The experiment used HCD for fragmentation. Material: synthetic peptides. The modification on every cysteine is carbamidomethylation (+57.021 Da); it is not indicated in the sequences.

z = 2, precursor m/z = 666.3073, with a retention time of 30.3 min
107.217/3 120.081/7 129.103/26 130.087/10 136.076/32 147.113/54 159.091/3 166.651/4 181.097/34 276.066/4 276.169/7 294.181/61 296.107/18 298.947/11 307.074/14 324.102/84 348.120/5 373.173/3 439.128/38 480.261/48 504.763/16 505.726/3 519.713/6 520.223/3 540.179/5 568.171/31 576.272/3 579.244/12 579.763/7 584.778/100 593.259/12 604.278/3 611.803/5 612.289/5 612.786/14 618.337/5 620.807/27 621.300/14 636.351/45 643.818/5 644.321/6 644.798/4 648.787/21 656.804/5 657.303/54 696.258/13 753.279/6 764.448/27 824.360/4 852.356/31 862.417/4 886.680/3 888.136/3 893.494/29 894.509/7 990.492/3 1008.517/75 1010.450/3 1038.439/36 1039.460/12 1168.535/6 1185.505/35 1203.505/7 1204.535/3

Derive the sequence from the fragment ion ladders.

At charge 2+, a precursor m/z of 666.3073 gives a neutral mass of 1330.600 Da.

y series, C-terminal end first, starting from the mass of water plus a proton (19.018):
y1 147.113: +128.095 = K
y2 294.181: +147.068 = F
y3 480.261: +186.080 = W
y ion 636.351: +156.090 = a gap (could be R, or G + V, in either order)
y ion 764.448: +128.097 = K
y ion 893.494: +129.046 = E
y ion 1008.517: +115.023 = D
y ion 1168.535: +160.018 = C(+57.02)
Going from the last y ion to the whole peptide (MH+): 163.07 = Y

b ladder, read from the N-terminal end, beginning with a proton (1.007):
b2 324.102: +323.095 = a gap (could be C(+57.02) + Y, in either order)
b3 439.128: +115.026 = D
b4 568.171: +129.043 = E
b5 696.258: +128.087 = K
b ion 852.356: +156.098 = a gap (could be R, or G + V, in either order)
b ion 1038.439: +186.083 = W
b ion 1185.505: +147.066 = F
(MH+ - H2O) less the final b ion: 128.09 = K

Together the steps give YCDEK[gap 156.098]WFK, with each open stretch written as its mass.

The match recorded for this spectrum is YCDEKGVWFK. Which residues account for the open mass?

156.098 = GV (calculated 156.090)
The whole peptide comes to 1330.602 Da, against 1330.600 measured.

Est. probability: 0.99
Fragment matches:
imm(F)	120.08
y1-H2O	129.10
y1-NH3	130.09
imm(Y)	136.08
y1	147.11
imm(W)	159.09
internal CD	276.07
y2-H2O	276.17
y2	294.18
a2	296.11
b2	324.10
internal DEK	373.17
b3	439.13
y3	480.26
y8(2+)	504.76
a4	540.18
b4	568.17
y9(2+)	584.78
b9(2+)	593.26
y5	636.35
precursor-H2O(2+)	657.30
b5	696.26
y6	764.45
a7	824.36
b7	852.36
y7	893.49
y8	1008.52
b8	1038.44
y9	1168.54
b9	1185.51